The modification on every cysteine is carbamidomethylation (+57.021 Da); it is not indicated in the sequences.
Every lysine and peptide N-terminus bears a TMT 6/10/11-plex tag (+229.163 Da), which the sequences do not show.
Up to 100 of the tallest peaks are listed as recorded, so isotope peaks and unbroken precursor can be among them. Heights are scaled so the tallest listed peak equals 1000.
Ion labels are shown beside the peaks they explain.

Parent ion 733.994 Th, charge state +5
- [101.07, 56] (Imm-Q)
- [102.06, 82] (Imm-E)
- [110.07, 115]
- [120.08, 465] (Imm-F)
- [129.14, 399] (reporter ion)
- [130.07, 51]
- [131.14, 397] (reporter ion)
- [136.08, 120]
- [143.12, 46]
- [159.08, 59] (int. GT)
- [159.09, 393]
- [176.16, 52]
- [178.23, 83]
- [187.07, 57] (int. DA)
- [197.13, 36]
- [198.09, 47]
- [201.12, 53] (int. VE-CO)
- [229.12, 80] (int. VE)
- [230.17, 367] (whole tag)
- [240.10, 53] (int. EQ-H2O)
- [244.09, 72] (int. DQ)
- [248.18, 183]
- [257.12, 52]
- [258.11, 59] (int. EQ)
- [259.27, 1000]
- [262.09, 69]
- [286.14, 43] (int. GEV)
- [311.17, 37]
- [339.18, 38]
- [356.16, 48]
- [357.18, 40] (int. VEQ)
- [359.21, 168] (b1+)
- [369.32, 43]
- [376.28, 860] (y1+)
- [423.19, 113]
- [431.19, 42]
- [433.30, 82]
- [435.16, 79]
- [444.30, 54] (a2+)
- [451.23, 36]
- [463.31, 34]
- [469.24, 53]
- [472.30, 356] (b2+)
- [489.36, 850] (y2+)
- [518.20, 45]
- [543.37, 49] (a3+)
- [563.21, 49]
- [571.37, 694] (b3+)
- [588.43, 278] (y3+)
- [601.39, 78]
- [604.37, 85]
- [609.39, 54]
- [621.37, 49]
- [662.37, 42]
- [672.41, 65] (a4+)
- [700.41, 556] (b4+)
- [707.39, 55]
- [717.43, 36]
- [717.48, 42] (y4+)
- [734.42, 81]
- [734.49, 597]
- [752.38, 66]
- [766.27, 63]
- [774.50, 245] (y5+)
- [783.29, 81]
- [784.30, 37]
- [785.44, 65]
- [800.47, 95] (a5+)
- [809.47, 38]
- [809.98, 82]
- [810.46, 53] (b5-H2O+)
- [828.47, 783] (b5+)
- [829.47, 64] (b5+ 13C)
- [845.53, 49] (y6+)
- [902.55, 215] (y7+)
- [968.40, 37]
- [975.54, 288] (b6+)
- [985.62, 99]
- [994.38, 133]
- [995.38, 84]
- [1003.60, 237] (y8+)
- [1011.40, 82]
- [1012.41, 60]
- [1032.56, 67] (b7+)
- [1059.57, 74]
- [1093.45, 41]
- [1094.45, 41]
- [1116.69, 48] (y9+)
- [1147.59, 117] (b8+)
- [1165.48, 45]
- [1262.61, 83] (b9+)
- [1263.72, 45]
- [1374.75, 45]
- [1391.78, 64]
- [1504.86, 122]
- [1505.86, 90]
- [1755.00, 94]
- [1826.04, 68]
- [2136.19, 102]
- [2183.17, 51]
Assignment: EIVEQFGDDQLDAFVAGIGTGGTITGAGEVLK
Confidence: firm, 99%
Modified residues: only the fixed ones
Chemical formula: C157[13C]8H263N37[15N]2O54
Monoisotopic mass: 3664.9242 Da
Matched intensity: 60%
Backbone bonds with an ion: 18 of 31
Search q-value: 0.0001
Source protein: Cysteine synthase (cysK, P37887)
Protein positions: 161-192
Protein's organism: Bacillus subtilis
Precursor neutral mass: 3664.934 Da
Order not fixed by the main ion series: Q10-T23

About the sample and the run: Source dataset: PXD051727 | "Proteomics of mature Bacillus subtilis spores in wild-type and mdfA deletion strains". The analysed material came from Bacillus subtilis PY79. Sample conditions: strain: PY79; material: mature spores; extract: high pH reversed-phase peptide fraction; fraction: 4. The proteins underwent trypsin digestion. The instrument was Orbitrap Fusion.